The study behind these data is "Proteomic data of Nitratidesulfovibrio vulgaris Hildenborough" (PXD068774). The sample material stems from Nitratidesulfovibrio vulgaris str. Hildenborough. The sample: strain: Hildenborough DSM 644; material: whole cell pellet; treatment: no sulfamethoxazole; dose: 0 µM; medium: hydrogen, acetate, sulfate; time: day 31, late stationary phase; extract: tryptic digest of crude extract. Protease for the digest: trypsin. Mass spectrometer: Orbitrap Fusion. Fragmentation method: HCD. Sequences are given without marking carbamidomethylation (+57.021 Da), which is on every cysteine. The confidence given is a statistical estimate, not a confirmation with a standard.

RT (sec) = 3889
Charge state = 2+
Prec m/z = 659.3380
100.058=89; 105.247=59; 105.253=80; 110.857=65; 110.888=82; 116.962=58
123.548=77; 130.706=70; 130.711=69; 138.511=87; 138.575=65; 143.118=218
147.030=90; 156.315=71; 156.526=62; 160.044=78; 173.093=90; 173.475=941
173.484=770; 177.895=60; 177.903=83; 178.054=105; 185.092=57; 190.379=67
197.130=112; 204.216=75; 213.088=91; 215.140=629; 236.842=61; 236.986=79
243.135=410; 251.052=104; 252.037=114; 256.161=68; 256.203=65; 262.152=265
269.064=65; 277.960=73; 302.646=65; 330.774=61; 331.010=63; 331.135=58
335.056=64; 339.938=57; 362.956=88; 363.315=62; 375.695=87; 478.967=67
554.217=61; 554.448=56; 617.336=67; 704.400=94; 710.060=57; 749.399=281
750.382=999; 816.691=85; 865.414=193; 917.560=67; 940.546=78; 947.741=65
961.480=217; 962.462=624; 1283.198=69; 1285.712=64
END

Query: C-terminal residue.
R (arginine).

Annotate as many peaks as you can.
a2 (215.14) | b2 (243.14) | y2 (262.15) | y6²⁺ (375.70) | y6 (750.38) | y7 (865.41) | y8 (962.46)

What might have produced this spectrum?
* EILPDPLYN[Deamidated]SR (0.95)

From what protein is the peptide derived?
Small ribosomal subunit protein uS7 (rpsG, Q72CI4), residues 11 to 21.

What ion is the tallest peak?
The peak at m/z 750.382 is the ion y6, which here means the last 6 residues (PLYNSR), charge 1+.